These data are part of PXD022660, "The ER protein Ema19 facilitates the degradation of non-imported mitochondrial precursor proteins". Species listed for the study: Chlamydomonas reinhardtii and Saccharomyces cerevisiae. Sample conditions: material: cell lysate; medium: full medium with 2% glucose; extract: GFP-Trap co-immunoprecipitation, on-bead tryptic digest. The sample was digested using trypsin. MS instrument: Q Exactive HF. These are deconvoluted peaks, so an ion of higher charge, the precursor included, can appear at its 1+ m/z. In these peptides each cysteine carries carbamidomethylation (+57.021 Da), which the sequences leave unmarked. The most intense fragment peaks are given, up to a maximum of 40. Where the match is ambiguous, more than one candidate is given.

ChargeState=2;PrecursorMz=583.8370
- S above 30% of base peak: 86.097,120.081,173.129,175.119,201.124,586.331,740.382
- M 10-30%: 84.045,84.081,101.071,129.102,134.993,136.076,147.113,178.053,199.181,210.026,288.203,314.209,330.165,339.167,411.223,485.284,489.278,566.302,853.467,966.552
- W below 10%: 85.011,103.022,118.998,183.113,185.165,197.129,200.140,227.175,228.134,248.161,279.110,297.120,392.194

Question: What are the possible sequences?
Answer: SIIISEIYTK - 99%

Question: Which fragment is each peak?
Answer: y1 at 147.11; y2 at 248.16; y3 at 411.22; y6 at 740.38; y7 at 853.47; y8 at 966.55; b2 at 201.12; b3 at 314.21; y1-H2O at 129.10; b2-H2O at 183.11; a2 at 173.13; int. II-CO at 199.18; int. II at 227.18; int. ISE at 330.17; immonium E-H2O at 84.05; immonium K-NH3 at 84.08; immonium L/I at 86.10; immonium Y at 136.08

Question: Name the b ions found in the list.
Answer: b2 and b3.

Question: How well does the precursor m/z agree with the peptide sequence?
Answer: The expected m/z is 583.8370, making the error 0.0 ppm.

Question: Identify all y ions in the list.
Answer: y1, y2, y3, y6, y7 and y8.

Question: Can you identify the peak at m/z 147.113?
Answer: Peak m/z 147.113 -> y1: the last residue (K), charge 1+.